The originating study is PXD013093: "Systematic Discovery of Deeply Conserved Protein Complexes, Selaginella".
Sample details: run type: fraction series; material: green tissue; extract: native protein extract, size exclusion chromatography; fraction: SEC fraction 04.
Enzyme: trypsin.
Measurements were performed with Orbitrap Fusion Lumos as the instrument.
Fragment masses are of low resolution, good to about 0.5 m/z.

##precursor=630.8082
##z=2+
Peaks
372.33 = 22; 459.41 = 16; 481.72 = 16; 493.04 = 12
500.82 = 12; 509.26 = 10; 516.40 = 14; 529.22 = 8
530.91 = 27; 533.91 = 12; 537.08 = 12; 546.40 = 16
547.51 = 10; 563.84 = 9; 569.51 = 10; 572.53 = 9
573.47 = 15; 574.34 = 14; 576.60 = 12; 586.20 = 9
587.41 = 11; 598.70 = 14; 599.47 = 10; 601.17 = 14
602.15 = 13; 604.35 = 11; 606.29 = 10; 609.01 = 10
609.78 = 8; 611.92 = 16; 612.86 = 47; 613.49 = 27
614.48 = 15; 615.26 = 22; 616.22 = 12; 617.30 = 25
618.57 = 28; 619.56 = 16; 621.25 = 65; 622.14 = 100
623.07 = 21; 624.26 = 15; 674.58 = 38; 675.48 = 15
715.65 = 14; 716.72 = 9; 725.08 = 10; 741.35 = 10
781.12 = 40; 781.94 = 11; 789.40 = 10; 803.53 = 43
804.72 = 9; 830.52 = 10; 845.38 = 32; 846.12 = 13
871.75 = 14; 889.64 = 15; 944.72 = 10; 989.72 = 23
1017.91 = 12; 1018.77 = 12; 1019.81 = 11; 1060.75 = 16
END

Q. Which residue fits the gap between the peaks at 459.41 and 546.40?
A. Delta = 86.99; match: serine (S) (residue mass 87.03).

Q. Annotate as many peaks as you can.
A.
| m/z | ion |
|---|---|
| 372.33 | y4 |
| 459.41 | y5 +S |
| 546.40 | y6 +S |
| 617.30 | y7 +A |
| 674.58 | y8 +G |
| 803.53 | y9 +E |
| 989.72 | y11 +GE |
| 1060.75 | y12 +A |
| 587.41 | b6 |
| 889.64 | b10 |
| 569.51 | b6-H2O |
| 622.14 | p-H2O++ |
| 675.48 | y8 isotope |
| 804.72 | y9 isotope |

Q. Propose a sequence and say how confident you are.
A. LSAGEEGASSPAGK [confident, 99%]